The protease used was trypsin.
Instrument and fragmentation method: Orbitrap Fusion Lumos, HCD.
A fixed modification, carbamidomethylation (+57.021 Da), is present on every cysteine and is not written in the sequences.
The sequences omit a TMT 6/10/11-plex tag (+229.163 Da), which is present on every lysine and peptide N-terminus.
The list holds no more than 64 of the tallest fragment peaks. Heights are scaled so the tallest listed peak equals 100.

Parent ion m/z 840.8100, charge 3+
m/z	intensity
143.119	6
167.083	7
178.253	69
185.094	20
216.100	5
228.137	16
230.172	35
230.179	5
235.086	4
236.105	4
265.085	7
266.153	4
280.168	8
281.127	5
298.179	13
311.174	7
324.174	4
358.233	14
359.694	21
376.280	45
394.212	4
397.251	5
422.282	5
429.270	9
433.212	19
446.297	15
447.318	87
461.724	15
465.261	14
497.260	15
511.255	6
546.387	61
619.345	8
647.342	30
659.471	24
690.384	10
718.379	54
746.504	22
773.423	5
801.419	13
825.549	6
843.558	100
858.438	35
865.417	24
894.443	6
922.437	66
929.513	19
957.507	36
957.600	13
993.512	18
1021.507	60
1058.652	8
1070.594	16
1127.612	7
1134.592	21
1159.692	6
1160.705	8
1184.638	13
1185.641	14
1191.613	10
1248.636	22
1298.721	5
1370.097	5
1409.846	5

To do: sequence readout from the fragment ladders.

At charge 3+, a precursor m/z of 840.8100 gives a neutral mass of 2519.408 Da.

The y series is read from the C-terminus and starts from water plus a proton (19.018):
y1 376.280: +357.262 = K(+229.16)
y2 447.318: +71.038 = A
y3 546.387: +99.069 = V
y4 659.471: +113.084 = L/I
y5 746.504: +87.033 = S
y6 843.558: +97.054 = P
y7 957.600: +114.042 = N
y8 1058.652: +101.052 = T
y9 1159.692: +101.040 = T
The gap from the last y ion to the whole peptide (MH+) is 1360.72, which corresponds to a gap, left open

Stepping through the b ions from the N-terminus, beginning from a proton (1.007):
b1 358.233: +357.226 = Q with the terminal +229.16
b2 429.270: +71.037 = A
b ion 647.342: +218.072 = maybe A + M(+15.99), or M + S; order not shown
b ion 718.379: +71.037 = A
b ion 865.417: +147.038 = M(+15.99)
b ion 922.437: +57.020 = G
b ion 1021.507: +99.070 = V
b ion 1134.592: +113.085 = L/I
b ion 1191.613: +57.021 = G
b ion 1248.636: +57.023 = G

Given the precursor mass, the b ion at 1248.636 and the y ion at 1159.692 break bonds that are 113.09 apart: L/I

Together the steps give QA[218.072]AM[+15.9949]GVLGGLTTNPSLVAK, with each open stretch written as its mass. L stands for leucine or isoleucine, which have the same mass.

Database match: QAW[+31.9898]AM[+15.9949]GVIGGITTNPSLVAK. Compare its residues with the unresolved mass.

218.072: W[+31.9898], 218.069 by calculation
Its calculated mass is 2519.382 Da, and the precursor gives 2519.408.

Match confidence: 90%
Interpreted peaks: internal-PS-18 167.08; internal-PS 185.09; internal-TN 216.10; internal-IGG 228.14; cleaved tag 230.17; internal-PSL-18 280.17; internal-PSL 298.18; b1 358.23; y1 376.28; internal-PSLV 397.25; y6^2 422.28; b2 429.27; y2 447.32; y3 546.39; a3 619.35; b3 647.34; y4 659.47; a4 690.38; b4 718.38; y5 746.50; b5-64 801.42; y6-18 825.55; y6 843.56; b6-64 858.44; b5 865.42; a6 894.44; b6 922.44; b7-64 957.51; y7 957.60; a7 993.51; b7 1021.51; y8 1058.65; b8-64 1070.59; b9-64 1127.61; b8 1134.59; y9 1159.69; y9 M+1 1160.71; b10-64 1184.64; b10-64 M+1 1185.64; b9 1191.61; b10 1248.64